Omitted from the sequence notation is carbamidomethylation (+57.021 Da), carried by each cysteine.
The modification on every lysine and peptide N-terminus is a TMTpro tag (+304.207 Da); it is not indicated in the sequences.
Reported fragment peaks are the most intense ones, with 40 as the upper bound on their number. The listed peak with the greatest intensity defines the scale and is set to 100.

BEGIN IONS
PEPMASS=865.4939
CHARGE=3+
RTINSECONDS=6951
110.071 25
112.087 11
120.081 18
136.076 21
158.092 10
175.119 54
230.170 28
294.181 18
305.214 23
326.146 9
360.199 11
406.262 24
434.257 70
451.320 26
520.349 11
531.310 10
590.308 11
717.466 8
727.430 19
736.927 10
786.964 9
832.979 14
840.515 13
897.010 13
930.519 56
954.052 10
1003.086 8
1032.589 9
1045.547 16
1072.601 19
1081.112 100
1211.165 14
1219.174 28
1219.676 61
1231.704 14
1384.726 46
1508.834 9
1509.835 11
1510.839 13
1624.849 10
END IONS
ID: EPPVLITRPLEDQLVMVGQR, probability 0.99
Molecular formula: C109[13C]7H197N29[15N]2O33S | Calculated monoisotopic mass: 2593.4586 Da | From protein: Myosin-binding protein C, cardiac-type (MYBPC3, Q14896) | Species: Homo sapiens | Observed mass: 2593.460 Da | Order taken from the database: P3-V4, I6-R8, P9-E11, L14-V15, M16-V17, G18-Q19
Assignments:
Imm-R-NH3	112.087
y1-NH3	158.092
y1	175.119
internal-PPV	294.181
intact tag	305.214
y3	360.199
a1	406.262
b1	434.257
internal-PPVLI	520.349
b2	531.310
y5	590.308
b4	727.430
b12++	832.979
b5	840.515
b13++	897.010
y8	930.519
b15++	1003.086
y18++	1032.589
y9	1045.547
y19-NH3++	1072.601
y19++	1081.112
y12	1384.726
y14-NH3	1624.849

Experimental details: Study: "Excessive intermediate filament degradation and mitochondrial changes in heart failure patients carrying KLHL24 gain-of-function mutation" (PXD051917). This one is from Homo sapiens. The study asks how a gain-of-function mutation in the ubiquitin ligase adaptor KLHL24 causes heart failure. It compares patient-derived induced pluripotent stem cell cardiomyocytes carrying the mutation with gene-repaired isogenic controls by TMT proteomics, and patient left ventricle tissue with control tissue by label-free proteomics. Proteins were digested with trypsin. Which instrument and fragmentation? Orbitrap Exploris 480 and HCD.